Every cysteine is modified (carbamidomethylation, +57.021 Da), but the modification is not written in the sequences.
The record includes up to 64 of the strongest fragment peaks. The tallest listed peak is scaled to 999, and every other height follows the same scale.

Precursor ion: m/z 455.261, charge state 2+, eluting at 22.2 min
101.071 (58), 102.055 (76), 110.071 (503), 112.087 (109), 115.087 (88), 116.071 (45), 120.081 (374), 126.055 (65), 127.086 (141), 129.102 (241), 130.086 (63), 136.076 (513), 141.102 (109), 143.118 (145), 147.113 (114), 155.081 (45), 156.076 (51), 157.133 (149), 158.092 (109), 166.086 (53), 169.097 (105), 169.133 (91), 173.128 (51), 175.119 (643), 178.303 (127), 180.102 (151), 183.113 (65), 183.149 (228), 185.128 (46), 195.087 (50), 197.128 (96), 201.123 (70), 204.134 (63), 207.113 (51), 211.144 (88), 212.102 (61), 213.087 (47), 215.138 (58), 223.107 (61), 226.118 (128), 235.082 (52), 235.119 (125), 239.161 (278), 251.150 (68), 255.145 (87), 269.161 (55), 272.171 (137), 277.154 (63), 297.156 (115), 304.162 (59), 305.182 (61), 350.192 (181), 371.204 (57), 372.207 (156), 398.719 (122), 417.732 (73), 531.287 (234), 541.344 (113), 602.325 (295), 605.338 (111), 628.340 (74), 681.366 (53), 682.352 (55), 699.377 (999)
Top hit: LPPAGALDR
Confidence: 0.99
Chemical formula: C40H68N12O12; Theoretical neutral mass: 908.5080 Da; Bonds covered: 5 of 8; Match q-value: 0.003; Source protein: RRM domain-containing protein (O3P69_016372, A0AAW0TDX0); Position in protein: 161-169; Organism: Scylla paramamosain; Precursor neutral mass: 908.507 Da; Specificity: one end was not made by the enzyme; Order not fixed by the main ion series: G5-D8
Labelled peaks: imm. R-NH3 = 112.087 | y1-NH3 = 158.092 | y1 = 175.119 | a2 = 183.149 | b2 = 211.144 | int. PAG = 226.118 | int. PAGA = 297.156 | y7^2 = 350.192 | y8^2 = 398.719 | y5 = 531.287 | y6 = 602.325 | y7-H2O = 681.366 | y7-NH3 = 682.352 | y7 = 699.377

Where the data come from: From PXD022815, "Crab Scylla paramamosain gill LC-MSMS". In terms of species, the sample is from Scylla paramamosain. Gill proteins extracted with 8 M urea and sonication, cleaned up, separated by SDS-PAGE in five fractions, in-gel trypsin digestion, fractions pooled; C18 nanoLC with 194 min gradient on Orbitrap Fusion Lumos, DDA HCD; MaxQuant LFQ. The protease used was trypsin. Fragmentation by HCD; spectra measured on Orbitrap Fusion Lumos.